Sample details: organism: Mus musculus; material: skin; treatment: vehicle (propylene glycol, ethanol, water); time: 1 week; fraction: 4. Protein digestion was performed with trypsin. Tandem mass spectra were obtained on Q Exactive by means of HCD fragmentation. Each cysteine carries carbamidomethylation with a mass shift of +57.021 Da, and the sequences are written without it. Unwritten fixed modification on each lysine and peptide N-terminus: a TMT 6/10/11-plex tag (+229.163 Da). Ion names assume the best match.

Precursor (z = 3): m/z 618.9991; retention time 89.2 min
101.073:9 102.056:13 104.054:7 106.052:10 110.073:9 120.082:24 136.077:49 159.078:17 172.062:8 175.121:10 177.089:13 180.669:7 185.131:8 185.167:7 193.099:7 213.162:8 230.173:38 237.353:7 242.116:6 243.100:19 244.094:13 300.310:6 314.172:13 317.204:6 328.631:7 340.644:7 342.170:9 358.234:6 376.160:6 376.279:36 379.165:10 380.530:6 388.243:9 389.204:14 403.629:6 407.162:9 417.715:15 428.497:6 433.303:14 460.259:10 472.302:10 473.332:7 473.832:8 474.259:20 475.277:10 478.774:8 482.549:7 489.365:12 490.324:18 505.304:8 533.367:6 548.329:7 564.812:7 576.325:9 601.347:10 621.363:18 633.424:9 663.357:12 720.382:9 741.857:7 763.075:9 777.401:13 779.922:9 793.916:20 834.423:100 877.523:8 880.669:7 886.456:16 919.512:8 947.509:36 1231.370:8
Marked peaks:
- y1, 106.052
- immonium Y, 136.077
- y2-18, 159.078
- y2, 177.089
- whole tag, 230.173
- internal-DAG, 244.094
- b1, 317.204
- b2, 388.243
- internal-DAGY, 407.162
- b3, 475.277
- a4, 548.329
- b4, 576.325
- b5, 663.357
- b6, 720.382
- b7, 777.401
- b8, 834.423
- a9, 919.512
- b9, 947.509
ID: SASTSGGGILVDAGYLAS
Probability correct: 99%
Not ruled out: none
Mods: only the fixed ones | Theoretical neutral mass: 1853.9574 Da | Error: +9.8 ppm | Bonds covered: 11 of 17